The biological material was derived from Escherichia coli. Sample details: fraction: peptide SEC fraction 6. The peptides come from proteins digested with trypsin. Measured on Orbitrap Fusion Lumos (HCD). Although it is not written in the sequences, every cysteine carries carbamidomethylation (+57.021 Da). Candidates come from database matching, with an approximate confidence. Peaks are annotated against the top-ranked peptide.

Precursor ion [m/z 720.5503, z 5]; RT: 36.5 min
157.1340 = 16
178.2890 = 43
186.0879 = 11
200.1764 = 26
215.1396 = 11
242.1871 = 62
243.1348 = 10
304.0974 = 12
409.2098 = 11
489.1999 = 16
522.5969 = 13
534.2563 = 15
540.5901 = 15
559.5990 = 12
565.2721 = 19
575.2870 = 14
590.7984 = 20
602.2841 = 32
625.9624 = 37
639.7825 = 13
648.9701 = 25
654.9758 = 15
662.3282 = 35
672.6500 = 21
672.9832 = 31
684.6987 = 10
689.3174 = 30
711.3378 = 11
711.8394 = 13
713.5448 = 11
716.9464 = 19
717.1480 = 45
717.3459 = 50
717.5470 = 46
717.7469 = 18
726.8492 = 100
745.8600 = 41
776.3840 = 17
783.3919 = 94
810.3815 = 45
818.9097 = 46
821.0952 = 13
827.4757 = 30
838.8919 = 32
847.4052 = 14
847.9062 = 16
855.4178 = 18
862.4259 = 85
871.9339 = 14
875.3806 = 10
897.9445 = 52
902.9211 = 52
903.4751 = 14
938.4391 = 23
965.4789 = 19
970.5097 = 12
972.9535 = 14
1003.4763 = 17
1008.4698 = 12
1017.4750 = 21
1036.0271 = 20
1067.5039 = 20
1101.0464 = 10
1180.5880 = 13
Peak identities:
- 1067.50: y8
- 534.26: y8++
- 1180.59: y9 +L
- 590.80: y9++
- 662.33: y10++ +E(+14.02)
- 726.85: y11++ +E
- 783.39: y12++ +L
- 522.60: y12+++
- 818.91: y13++ +A
- 862.43: y14++ +S
- 575.29: y14+++
- 897.94: y15++ +A
- 639.78: b12++
- 689.32: b13++ +V
- 745.86: b14++ +I
- 810.38: b15++ +E
- 540.59: b15+++
- 838.89: b16++ +G
- 559.60: b16+++
- 902.92: b17++ +Q
- 602.28: b17+++
- 938.44: b18++ +A
- 625.96: b18+++
- 654.98: b19+++ +S
- 1017.48: b20++ +A
- 972.95: b19-H2O++
- 1008.47: b20-H2O++
- 716.95: p-H2O^5
- 717.15: p-NH3^5
- 186.09: internal GQ
- 215.14: internal IE-CO
- 242.19: internal LK
- 243.13: internal IE
- 717.35: p-NH3^5 13C
- 717.55: p-NH3^5 13C2
- 717.75: p-NH3^5 13C3
ID: DKHMTADAAAHEVIEGQASALEE(+14.02)LDDEYLKER
Estimated confidence: 35%
Other candidates: none of these - 65%
Observed mass: 3597.715 Da